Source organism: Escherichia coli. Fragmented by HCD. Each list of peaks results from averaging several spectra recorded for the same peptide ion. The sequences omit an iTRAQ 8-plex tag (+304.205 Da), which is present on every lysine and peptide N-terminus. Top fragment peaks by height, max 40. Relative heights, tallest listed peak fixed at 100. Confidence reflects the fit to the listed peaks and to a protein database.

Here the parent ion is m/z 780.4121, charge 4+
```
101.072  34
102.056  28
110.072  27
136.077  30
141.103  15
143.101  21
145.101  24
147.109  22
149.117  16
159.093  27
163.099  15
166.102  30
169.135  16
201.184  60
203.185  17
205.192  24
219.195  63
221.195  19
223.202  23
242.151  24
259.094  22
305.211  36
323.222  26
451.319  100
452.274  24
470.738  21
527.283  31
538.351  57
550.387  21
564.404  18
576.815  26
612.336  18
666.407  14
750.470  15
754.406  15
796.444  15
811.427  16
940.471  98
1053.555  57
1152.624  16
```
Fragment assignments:
imm(Q) 101.072
imm(E) 102.056
VAA internal 242.151
whole tag 305.211
y1 451.319
y2 538.351
y3 666.407
b4 754.406
b5 811.427
b6 940.471
b7 1053.555
b8 1152.624
Ranked matches:
- FSSQGEIVAALQEQGFDNINQSK: strong, 90%
PTMs: only the fixed ones
Formula: C122[13C]14H216N36[15N]2O45
Share of listed intensity explained: 42%
From protein: Arginine repressor (argR, P0A6D0)
Residues: 23-45
Protein's organism: Escherichia coli
Stretches of unproven order: F1-Q4, A9-N20